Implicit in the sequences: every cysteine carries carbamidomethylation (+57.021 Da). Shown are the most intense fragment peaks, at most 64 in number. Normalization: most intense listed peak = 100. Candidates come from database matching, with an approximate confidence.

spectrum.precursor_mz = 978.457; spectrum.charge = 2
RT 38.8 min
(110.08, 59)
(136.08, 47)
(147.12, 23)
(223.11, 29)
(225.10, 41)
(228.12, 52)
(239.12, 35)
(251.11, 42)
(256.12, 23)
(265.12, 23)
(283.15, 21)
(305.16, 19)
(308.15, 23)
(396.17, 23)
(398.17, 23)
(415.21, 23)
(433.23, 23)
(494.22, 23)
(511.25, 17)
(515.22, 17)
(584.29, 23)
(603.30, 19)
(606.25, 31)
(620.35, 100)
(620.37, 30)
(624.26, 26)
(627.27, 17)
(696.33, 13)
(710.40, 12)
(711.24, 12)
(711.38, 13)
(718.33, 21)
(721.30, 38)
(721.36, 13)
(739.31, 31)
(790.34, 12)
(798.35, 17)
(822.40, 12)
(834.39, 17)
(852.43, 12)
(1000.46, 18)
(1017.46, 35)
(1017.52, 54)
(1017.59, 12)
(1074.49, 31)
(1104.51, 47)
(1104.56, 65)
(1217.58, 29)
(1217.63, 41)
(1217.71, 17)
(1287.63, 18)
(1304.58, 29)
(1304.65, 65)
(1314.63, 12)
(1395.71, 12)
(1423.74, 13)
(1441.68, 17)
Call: YSYTHSISPNADIGQFR [0.90]
Molecular formula: C87H126N24O28
Monoisotopic mass: 1954.9173 Da
Backbone bonds with an ion: 6 of 16
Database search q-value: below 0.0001
Protein's organism: Helicobacter pylori
Measured neutral mass: 1954.899 Da
Annotation:
(110.08, 59) (?)
(136.08, 47) (?)
(147.12, 23) (?)
(223.11, 29) (a2)
(225.10, 41) (?)
(228.12, 52) (?)
(239.12, 35) (?)
(251.11, 42) (?)
(256.12, 23) (?)
(265.12, 23) (?)
(283.15, 21) (?)
(305.16, 19) (y2-17)
(308.15, 23) (?)
(396.17, 23) (b3-18)
(398.17, 23) (PNAD internal)
(415.21, 23) (?)
(433.23, 23) (y3-17)
(494.22, 23) (?)
(511.25, 17) (PNADI internal)
(515.22, 17) (b4)
(584.29, 23) (?)
(603.30, 19) (?)
(606.25, 31) (?)
(620.35, 100) (y5)
(620.37, 30) (?)
(624.26, 26) (?)
(627.27, 17) (?)
(696.33, 13) (?)
(710.40, 12) (?)
(711.24, 12) (?)
(711.38, 13) (?)
(718.33, 21) (y6-17)
(721.30, 38) (b6-18)
(721.36, 13) (y13(2+))
(739.31, 31) (b6)
(790.34, 12) (?)
(798.35, 17) (?)
(822.40, 12) (?)
(834.39, 17) (b7-18)
(852.43, 12) (?)
(1000.46, 18) (y9-17)
(1017.46, 35) (?)
(1017.52, 54) (y9)
(1017.59, 12) (?)
(1074.49, 31) (?)
(1104.51, 47) (?)
(1104.56, 65) (y10)
(1217.58, 29) (?)
(1217.63, 41) (y11)
(1217.71, 17) (?)
(1287.63, 18) (y12-17)
(1304.58, 29) (?)
(1304.65, 65) (y12)
(1314.63, 12) (?)
(1395.71, 12) (?)
(1423.74, 13) (y13-18)
(1441.68, 17) (y13)

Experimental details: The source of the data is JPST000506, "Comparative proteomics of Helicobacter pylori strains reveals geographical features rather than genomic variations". Experimental condition: organism: Helicobacter pylori. Protease: trypsin.